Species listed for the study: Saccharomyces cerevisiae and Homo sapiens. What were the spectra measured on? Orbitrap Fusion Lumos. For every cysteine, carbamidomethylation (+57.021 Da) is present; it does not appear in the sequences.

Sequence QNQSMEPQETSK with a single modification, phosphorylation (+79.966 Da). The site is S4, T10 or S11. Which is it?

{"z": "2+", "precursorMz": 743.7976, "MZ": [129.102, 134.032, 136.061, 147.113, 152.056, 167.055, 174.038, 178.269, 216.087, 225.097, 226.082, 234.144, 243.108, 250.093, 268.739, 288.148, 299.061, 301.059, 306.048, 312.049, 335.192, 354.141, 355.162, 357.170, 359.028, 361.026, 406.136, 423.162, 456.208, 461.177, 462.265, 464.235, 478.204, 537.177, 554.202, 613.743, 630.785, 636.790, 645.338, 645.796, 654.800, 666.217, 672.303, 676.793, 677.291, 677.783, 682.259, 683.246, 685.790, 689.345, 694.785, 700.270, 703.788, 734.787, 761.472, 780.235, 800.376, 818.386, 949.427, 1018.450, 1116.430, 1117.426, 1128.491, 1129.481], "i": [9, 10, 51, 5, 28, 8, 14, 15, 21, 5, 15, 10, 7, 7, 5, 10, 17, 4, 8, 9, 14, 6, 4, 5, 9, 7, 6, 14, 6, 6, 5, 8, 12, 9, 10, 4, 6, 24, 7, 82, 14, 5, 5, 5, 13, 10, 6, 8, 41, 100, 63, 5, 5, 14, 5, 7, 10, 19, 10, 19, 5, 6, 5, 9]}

y3 at 335.192, y6 at 689.345 and y7 at 818.386 can be explained by S4 but not by T10. On the basis of y3 at 335.192, y6 at 689.345 and y7 at 818.386, the site that fits is S4, not S11. The modification is assigned to S4: QNQS[Phospho]MEPQETSK.

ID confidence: high
What each peak is: 147.113 y1 | 234.144 y2 | 335.192 y3 | 464.235 y4 | 689.345 y6 | 818.386 y7 | 949.427 y8 | 1116.430 y9 | 243.108 b2 | 129.102 y1-H2O | 800.376 y7-H2O | 1018.450 y9-H3PO4 | 613.743 y10-H2O^2 | 225.097 b2-H2O | 226.082 b2-NH3 | 354.141 b3-NH3 | 700.270 b6-H3PO4 | 780.235 b6-H2O | 734.787 precursor-H2O^2 | 355.162 internal-EPQ | 456.208 internal-PQET | 1117.426 y9+i